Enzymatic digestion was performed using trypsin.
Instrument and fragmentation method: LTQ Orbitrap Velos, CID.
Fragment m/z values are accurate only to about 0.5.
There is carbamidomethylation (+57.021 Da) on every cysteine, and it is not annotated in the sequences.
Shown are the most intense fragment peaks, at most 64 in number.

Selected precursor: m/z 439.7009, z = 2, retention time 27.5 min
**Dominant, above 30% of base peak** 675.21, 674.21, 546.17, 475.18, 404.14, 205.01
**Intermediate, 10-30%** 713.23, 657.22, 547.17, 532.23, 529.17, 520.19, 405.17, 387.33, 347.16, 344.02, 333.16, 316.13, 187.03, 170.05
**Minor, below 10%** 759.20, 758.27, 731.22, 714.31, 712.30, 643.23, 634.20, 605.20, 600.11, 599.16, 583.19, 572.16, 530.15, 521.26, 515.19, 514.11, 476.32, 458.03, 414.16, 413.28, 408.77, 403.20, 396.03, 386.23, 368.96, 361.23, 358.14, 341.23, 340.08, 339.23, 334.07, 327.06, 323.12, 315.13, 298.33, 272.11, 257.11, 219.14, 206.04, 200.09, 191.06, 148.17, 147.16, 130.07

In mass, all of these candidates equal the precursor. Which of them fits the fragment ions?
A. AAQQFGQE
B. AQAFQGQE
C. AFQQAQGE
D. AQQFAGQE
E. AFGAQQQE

C, peptide AFQQAQGE.

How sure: 0.99
Assigned peaks:
* 130.07 = y1-H2O
* 148.17 = y1
* 187.03 = y2-H2O
* 191.06 = a2
* 205.01 = y2
* 219.14 = b2
* 315.13 = y3-H2O
* 316.13 = y3-NH3
* 333.16 = y3
* 347.16 = b3
* 386.23 = y4-H2O
* 404.14 = y4
* 405.17 = y4+i
* 475.18 = b4
* 476.32 = b4+i
* 514.11 = y5-H2O
* 515.19 = y5-NH3
* 529.17 = b5-NH3
* 530.15 = b5-NH3+i
* 532.23 = y5
* 546.17 = b5
* 547.17 = b5+i
* 643.23 = y6-NH3
* 657.22 = b6-NH3
* 674.21 = b6
* 675.21 = b6+i
* 713.23 = b7-H2O